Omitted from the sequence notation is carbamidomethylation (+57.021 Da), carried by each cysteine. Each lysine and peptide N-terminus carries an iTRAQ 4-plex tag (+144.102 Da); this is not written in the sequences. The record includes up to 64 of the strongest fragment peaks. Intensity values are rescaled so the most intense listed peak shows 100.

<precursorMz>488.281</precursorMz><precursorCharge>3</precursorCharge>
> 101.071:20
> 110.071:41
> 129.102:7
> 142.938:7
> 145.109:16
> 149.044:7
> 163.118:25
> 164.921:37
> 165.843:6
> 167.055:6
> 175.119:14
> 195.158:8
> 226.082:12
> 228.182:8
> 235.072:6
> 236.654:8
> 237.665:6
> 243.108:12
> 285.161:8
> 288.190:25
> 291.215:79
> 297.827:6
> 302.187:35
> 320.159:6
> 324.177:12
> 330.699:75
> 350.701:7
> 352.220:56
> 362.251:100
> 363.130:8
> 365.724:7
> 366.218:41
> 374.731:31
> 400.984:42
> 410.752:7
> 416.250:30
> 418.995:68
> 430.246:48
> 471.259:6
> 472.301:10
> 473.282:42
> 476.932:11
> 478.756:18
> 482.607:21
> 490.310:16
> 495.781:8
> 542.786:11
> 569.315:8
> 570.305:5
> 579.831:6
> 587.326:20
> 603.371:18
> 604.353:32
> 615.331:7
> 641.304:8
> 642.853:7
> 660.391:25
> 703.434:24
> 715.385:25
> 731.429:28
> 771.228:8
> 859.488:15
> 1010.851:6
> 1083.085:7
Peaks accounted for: 362.251 (y2), 291.215 (y1), 330.699 (b4^2), 430.246 (b6^2), 473.282 (y3-NH3), 366.218 (b5^2), 302.187 (b3^2), 604.353 (y4), 731.429 (b5), 715.385 (y5-NH3), 660.391 (b4), 703.434 (a5), 482.607 (prec-NH3^3), 101.071 (immonium Q), 587.326 (y4-NH3), 478.756 (b7-NH3^2), 603.371 (b3), 490.310 (y3), 145.109 (intact tag), 859.488 (b6), 243.108 (int(QN)), 542.786 (b8-NH3^2), 472.301 (y3-H2O), 237.665 (b2^2)
Peptide: KGEGAQNQAK
Confidence in the match: near certain
Modifications: only the fixed ones
Elemental formula: C53[13C]9H107N18[15N]3O19
Bond coverage: 8 of 9
Residues the ladder does not order: K1-G2

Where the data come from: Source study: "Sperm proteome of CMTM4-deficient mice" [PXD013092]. The sample originates from Mus musculus. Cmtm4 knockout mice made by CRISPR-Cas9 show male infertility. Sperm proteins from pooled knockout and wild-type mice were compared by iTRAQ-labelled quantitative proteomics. The sample: material: sperm; itraq mix: Cmtm4 knockout and wild type. Protein cleavage by trypsin. MS instrument: Q Exactive.